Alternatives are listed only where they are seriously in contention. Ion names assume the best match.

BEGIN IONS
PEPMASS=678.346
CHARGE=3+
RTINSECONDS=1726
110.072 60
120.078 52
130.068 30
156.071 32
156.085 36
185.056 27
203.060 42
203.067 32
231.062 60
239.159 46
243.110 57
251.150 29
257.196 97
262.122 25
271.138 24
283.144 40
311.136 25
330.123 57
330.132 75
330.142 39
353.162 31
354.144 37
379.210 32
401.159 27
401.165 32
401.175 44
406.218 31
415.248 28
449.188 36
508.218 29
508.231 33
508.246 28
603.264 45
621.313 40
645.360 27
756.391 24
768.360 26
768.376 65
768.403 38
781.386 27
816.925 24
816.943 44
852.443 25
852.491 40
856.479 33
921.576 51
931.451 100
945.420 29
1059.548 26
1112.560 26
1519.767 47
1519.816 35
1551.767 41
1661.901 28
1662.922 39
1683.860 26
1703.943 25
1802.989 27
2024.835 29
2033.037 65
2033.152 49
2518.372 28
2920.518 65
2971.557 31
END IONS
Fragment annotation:
* 243.11 = y(2)
* 508.23 = y(4)
* 621.31 = y(5)
* 768.38 = y(6)
* 931.45 = y(7)
* 1059.55 = y(8)
* 1519.77 = y(12)
* 816.94 = y(13)(2+)
* 1703.94 = y(14)
* 852.44 = y(14)(2+)
* 1802.99 = y(15)
* 231.06 = b(2)
* 330.13 = b(3)
* 401.17 = b(4)
* 756.39 = b(7)
* 1662.92 = b(14)
* 353.16 = y(3)-H2O
* 354.14 = y(3)-NH3
* 1112.56 = y(9)-H2O
* 203.07 = a(2)
* 2033.04 = precursor
* 379.21 = internal LHQ
* 110.07 = imm. H
* 120.08 = imm. F
First choice: DDVALKNFAKYFLHQSH (high)
PTMs: none | Molecular formula: C94H137N25O26 | Theoretical neutral mass: 2032.0167 Da | Explained intensity: 42% | Bond coverage: 12 of 16 | Source protein: Ferritin heavy chain (FTH1, P02794) | Position in protein: 45-61 | Measured neutral mass: 2032.016 Da | Order not fixed by the main ion series: K6-N7, F8-A9, S16-H17

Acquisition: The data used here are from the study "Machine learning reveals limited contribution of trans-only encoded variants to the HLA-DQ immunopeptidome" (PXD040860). Origin (species): Homo sapiens. HLA-DQ-bound peptides were purified with an HLA-DQ-specific antibody from 16 HLA-homozygous B lymphoblastoid cell lines covering 14 frequent HLA-DQ molecules. The data were used to train and evaluate a peptide presentation predictor and to test whether trans-only HLA-DQ alpha/beta variants contribute to the HLA-DQ immunopeptidome. Each cell line's eluate was fractionated by reversed-phase HPLC, and each fraction was run separately. Sample conditions: run type: fraction series; strain: IHW09060; material: HLA-homozygous B lymphoblastoid cells; medium: RPMI with 15% fetal bovine serum and sodium pyruvate; extract: HLA-DQ-bound peptides (SPVL3 antibody affinity eluate); fraction: RP-HPLC fraction 24. Note that the peptides were measured with no protease digestion. The instrument used was TripleTOF 5600.